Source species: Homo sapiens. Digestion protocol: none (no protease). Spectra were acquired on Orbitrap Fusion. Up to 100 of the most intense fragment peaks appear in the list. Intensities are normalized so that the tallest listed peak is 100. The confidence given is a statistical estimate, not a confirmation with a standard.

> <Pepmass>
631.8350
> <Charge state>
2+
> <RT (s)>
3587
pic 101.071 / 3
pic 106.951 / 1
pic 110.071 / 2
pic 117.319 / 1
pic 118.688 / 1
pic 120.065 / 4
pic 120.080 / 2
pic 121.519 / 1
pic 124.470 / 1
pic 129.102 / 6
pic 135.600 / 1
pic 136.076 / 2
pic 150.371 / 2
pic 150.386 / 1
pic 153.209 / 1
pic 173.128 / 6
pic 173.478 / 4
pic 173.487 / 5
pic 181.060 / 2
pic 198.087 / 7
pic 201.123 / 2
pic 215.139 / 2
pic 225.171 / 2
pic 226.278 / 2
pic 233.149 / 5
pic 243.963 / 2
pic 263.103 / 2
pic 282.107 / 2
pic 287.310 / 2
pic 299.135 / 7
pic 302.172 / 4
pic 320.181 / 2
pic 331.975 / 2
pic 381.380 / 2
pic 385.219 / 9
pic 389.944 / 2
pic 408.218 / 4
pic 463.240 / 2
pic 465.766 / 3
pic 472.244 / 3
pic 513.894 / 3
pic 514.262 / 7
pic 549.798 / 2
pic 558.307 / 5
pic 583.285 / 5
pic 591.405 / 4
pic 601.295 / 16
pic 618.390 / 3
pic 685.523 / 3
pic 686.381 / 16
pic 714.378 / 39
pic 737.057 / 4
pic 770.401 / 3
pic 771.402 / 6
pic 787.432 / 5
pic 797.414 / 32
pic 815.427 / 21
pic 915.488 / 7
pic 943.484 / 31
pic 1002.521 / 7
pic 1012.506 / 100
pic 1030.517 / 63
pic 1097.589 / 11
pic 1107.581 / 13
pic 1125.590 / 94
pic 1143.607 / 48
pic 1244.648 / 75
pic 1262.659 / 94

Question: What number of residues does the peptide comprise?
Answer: It has 11 residues.

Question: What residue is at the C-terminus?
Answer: That is threonine (T).

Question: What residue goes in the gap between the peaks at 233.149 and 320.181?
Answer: Delta = 87.032; match: serine (S) (residue mass 87.032).

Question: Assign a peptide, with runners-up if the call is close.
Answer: RLDESLTQSLT
Conf.: very high, 99%
Also possible: n/a

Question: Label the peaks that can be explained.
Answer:
| m/z | ion |
|---|---|
| 120.065 | y1 +T |
| 233.149 | y2 +L |
| 320.181 | y3 +S |
| 385.219 | b3 +RLD |
| 514.262 | b4 +E |
| 601.295 | b5 +S |
| 714.378 | b6 +L |
| 815.427 | b7 +T |
| 408.218 | b7++ |
| 943.484 | b8 +Q |
| 472.244 | b8++ |
| 1030.517 | b9 +S |
| 1143.607 | b10 +L |
| 215.139 | y2-H2O |
| 302.172 | y3-H2O |
| 583.285 | b5-H2O |
| 797.414 | b7-H2O |
| 463.240 | b8-H2O++ |
| 1012.506 | b9-H2O |
| 1125.590 | b10-H2O |
| 686.381 | a6 |
| 787.432 | a7 |
| 915.488 | a8 |
| 1002.521 | a9 |
| 1262.659 | prec |
| 173.128 | internal SL-CO |
| 201.123 | internal SL |
| 101.071 | imm. Q |

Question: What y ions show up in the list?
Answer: y1, y2 and y3.

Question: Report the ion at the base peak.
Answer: The ion at m/z 1012.506 is b9-H2O, corresponding to the first 9 residues (RLDESLTQS), charge 1+ after loss of water.

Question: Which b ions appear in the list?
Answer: b3, b4, b5, b6, b7, b8, b9 and b10.